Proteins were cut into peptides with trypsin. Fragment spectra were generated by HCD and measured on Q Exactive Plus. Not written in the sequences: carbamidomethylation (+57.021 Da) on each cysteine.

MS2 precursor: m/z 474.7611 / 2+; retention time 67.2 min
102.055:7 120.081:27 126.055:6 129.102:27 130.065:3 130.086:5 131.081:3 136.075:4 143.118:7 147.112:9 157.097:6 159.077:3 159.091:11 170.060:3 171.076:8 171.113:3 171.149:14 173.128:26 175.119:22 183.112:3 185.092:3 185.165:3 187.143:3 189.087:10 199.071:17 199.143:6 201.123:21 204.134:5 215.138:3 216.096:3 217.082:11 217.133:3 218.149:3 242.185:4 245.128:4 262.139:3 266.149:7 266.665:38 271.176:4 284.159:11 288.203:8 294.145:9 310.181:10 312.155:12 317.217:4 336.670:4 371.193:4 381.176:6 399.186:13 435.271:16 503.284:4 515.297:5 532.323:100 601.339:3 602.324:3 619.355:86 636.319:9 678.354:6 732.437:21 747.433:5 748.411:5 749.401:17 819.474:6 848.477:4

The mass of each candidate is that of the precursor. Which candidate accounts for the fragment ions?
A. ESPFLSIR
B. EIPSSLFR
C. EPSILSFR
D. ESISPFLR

ESISPFLR, listed as D.

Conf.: 99%
Identified fragments: 175.119 -> y(1), 288.203 -> y(2), 435.271 -> y(3), 532.323 -> y(4), 266.665 -> y(4)++, 619.355 -> y(5), 310.181 -> y(5)++, 732.437 -> y(6), 819.474 -> y(7), 217.082 -> b(2), 271.176 -> y(2)-NH3, 515.297 -> y(4)-NH3, 601.339 -> y(5)-H2O, 602.324 -> y(5)-NH3, 199.071 -> b(2)-H2O, 312.155 -> b(3)-H2O, 399.186 -> b(4)-H2O, 102.055 -> a(1), 189.087 -> a(2), 157.097 -> int SP-CO, 173.128 -> int SI-CO, 183.112 -> int SI-H2O, 185.092 -> int SP, 201.123 -> int SI, 217.133 -> int PF-CO, 245.128 -> int PF, 120.081 -> F immonium